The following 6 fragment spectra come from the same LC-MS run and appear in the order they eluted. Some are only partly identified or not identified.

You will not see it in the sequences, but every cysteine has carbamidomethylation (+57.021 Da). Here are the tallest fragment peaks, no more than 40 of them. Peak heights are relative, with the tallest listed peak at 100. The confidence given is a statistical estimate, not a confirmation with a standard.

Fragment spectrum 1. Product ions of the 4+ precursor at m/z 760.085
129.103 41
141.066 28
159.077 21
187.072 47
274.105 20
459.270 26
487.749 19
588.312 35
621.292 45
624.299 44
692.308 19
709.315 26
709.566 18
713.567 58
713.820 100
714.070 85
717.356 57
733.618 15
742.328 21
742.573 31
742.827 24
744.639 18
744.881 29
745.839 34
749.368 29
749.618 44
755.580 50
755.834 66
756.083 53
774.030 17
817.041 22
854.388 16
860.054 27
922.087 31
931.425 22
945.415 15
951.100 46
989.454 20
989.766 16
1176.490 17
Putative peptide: ADSGEEENTKN[+0.9840]GGEKGADSGEEKEEGINR
Assignment confidence: likely
Alternatives: ADSGEEEN[+0.9840]TKNGGEKGADSGEEKEEGINR (unlikely)
The doubt is over which residue is modified.
Identified fragments, assuming the first:
a2 159.077
b2 187.072
b3 274.105
y4 459.270
y8^2 487.749
y5 588.312
y18^3 621.292
y11^2 624.299
y27^4 713.567
y27^4 iso1 713.820
y27^4 iso2 714.070
y6 717.356
y28^4 742.328
y28^4 iso1 742.573
y28^4 iso2 742.827
y14^2 745.839
parent-H2O^4 755.580
parent-NH3^4 755.834
parent-NH3^4 iso1 756.083
y22^3 774.030
y23^3 817.041
y24^3 860.054
y26^3 922.087
y18^2 931.425
y27^3 951.100

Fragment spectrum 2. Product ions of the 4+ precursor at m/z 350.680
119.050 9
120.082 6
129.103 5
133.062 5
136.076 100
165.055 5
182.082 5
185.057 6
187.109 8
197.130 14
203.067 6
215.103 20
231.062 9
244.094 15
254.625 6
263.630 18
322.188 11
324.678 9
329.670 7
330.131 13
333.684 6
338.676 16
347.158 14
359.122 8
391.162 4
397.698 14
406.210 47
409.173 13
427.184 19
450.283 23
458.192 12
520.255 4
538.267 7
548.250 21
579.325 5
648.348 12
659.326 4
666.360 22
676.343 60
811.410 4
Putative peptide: VDDQIYSEFRK
Assignment confidence: probable
Alternatives: none
Identified fragments:
imm(F) 120.082
y1-H2O 129.103
imm(Y) 136.076
a2 187.109
int DD-CO 203.067
b2 215.103
int DD 231.062
int DQ 244.094
y5-H2O^2 324.678
b3 330.131
y5^2 333.684
int DDQ 359.122
y6-H2O^2 406.210
y3 450.283
b4 458.192
int SEFR 520.255
y4 579.325
y5-H2O 648.348
y5 666.360
y6-H2O 811.410

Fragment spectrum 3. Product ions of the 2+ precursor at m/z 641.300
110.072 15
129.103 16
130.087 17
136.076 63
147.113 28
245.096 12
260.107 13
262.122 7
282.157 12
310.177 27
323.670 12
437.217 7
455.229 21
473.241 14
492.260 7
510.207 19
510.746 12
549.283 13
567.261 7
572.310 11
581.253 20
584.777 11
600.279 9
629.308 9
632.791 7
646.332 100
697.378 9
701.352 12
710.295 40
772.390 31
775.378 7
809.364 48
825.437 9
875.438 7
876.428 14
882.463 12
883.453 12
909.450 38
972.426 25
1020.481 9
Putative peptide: [+42.0106]-AMQHAEVYYK
Assignment confidence: confident
Alternatives: none
Identified fragments:
imm(H) 110.072
y1-H2O 129.103
y1-NH3 130.087
imm(Y) 136.076
y1 147.113
b2 245.096
int MQ 260.107
y2 310.177
int HAEV 437.217
y7^2 455.229
y3 473.241
y8-NH3^2 510.746
y4 572.310
b5 581.253
y9^2 584.777
parent-NH3^2 632.791
y5 701.352
b6 710.295
y6 772.390
b7 809.364
y7 909.450
b8 972.426
y8-NH3 1020.481

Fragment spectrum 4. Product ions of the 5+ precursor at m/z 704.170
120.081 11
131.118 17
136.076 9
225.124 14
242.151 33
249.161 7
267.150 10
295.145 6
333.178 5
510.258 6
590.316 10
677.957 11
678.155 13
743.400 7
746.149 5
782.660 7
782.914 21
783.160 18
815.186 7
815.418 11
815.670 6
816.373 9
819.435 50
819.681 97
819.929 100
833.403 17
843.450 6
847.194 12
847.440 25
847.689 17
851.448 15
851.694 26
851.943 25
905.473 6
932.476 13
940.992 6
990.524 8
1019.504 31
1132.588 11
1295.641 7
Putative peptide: IQFFAIEIARN[+0.9840]REGYNKAVYISVQDKEGEK
Assignment confidence: likely
Alternatives: IQFFAIEIARNREGYN[+0.9840]KAVYISVQDKEGEK (unlikely)
The doubt is over which residue is modified.
Identified fragments, assuming the first:
imm(F) 120.081
imm(Y) 136.076
b2-NH3 225.124
b2 242.151
y3 333.178
y9^2 510.258
y5 590.316
b14-NH3^2 815.418
y7-NH3 816.373
y7 833.403
b15^2 905.473
y8 932.476
y9 1019.504
y10 1132.588
y11 1295.641

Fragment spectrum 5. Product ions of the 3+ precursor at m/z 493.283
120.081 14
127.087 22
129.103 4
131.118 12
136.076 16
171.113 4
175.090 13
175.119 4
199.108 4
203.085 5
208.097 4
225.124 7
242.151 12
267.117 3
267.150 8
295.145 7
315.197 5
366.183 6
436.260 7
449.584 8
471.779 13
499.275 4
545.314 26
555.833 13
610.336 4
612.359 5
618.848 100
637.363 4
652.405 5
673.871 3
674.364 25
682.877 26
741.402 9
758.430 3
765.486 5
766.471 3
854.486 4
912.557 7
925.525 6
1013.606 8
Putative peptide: IQFFAIEIARNR
Assignment confidence: confident
Alternatives: none
Identified fragments:
imm(F) 120.081
y1 175.119
b2-NH3 225.124
b2 242.151
int FF-CO 267.150
int FF 295.145
y5^2 315.197
int FFA 366.183
y7^2 436.260
y8^2 471.779
y4-NH3 499.275
y9^2 545.314
y10-NH3^2 610.336
y5-NH3 612.359
y10^2 618.848
y11-H2O^2 673.871
y11-NH3^2 674.364
y11^2 682.877
y6-NH3 741.402
y6 758.430
y7-NH3 854.486
y8-NH3 925.525

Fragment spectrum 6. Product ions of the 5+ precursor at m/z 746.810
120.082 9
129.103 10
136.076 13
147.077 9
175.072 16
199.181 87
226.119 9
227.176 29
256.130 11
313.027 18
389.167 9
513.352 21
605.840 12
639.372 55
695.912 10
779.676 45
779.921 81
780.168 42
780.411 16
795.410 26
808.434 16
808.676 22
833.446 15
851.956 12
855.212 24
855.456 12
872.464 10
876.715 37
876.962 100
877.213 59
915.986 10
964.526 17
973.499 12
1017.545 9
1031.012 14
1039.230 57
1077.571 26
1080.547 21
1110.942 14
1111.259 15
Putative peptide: LISSVDPQFLKLTKVDDQIYSEFRKNFETLR
Assignment confidence: probable
Alternatives: none
Identified fragments:
imm(F) 120.082
imm(Y) 136.076
a2 199.181
b2 227.176
int SSVD 389.167
y9^2 605.840
y12^2 795.410
y13^2 851.956
y14^2 915.986
y15^2 973.499
y16^2 1031.012
y25^3 1039.230
y26^3 1077.571
y17^2 1080.547

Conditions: This one is from Homo sapiens. Proteins were subjected to digestion with trypsin. Fragmentation mode: HCD.